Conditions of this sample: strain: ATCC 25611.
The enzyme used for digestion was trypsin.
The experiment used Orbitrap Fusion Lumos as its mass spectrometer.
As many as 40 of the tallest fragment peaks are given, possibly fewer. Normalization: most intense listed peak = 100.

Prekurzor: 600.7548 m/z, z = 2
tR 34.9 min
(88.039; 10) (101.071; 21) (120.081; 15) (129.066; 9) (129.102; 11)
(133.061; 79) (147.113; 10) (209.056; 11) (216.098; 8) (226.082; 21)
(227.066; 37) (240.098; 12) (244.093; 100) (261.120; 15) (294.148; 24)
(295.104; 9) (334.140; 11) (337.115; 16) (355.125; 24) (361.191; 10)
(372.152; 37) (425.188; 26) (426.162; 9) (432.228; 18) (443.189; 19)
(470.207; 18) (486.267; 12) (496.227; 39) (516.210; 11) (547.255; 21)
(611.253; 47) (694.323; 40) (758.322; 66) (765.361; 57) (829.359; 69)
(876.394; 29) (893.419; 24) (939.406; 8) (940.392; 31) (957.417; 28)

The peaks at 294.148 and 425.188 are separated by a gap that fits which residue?
Gap of 131.040 observed, consistent with residue mass 131.040 for methionine (M).

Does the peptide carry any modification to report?
Affirmative: oxidation on M9.

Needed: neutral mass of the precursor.
Evaluating 2 × (m/z − 1.00728) gives 1199.495 Da.

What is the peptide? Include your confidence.
#1 DQQAFDAMM(ox)K (95%)

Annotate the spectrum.
147.113 -> y1; 294.148 -> y2; 425.188 -> y3; 496.227 -> y4; 611.253 -> y5; 758.322 -> y6; 829.359 -> y7; 957.417 -> y8; 244.093 -> b2; 372.152 -> b3; 443.189 -> b4; 129.102 -> y1-H2O; 361.191 -> y3-CH4SO; 432.228 -> y4-CH4SO; 547.255 -> y5-CH4SO; 694.323 -> y6-CH4SO; 765.361 -> y7-CH4SO; 893.419 -> y8-CH4SO; 939.406 -> y8-H2O; 940.392 -> y8-NH3; 470.207 -> y8-H2O++; 226.082 -> b2-H2O; 227.066 -> b2-NH3; 355.125 -> b3-NH3; 426.162 -> b4-NH3; 88.039 -> a1; 216.098 -> a2; 334.140 -> internal-AFD; 101.071 -> imm. Q; 120.081 -> imm. F

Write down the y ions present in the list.
y1, y2, y3, y4, y5, y6, y7 and y8.

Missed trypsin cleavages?
No.